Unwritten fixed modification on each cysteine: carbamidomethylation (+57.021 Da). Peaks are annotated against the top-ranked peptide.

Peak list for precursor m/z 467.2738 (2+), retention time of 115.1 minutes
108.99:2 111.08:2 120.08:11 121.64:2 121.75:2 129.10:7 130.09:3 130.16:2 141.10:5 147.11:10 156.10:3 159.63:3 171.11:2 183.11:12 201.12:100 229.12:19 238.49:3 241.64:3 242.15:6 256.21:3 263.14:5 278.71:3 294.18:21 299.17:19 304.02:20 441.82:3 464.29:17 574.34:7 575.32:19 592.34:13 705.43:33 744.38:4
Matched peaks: {"147.11": "y1", "294.18": "y2", "464.29": "y4", "592.34": "y5", "705.43": "y6", "229.12": "b2", "129.10": "y1-H2O", "130.09": "y1-NH3", "575.32": "y5-NH3", "201.12": "a2", "171.11": "internal GL", "242.15": "internal LQ", "299.17": "internal LQG", "120.08": "imm. F"}
Proposed sequence: DLLQGLFK
Match confidence: 99%
Could also be: none
Modifications: none
Calculated mass: 932.5331 Da
Explained intensity: 77%
Order taken from the database: D1-L2, G5-L6

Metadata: The origin of the sample is Helicobacter cinaedi CCUG 18818 = ATCC BAA-847. Conditions of this sample: strain: ATCC BAA-847. Enzyme used for proteolysis: trypsin. Data were collected on Q Exactive HF.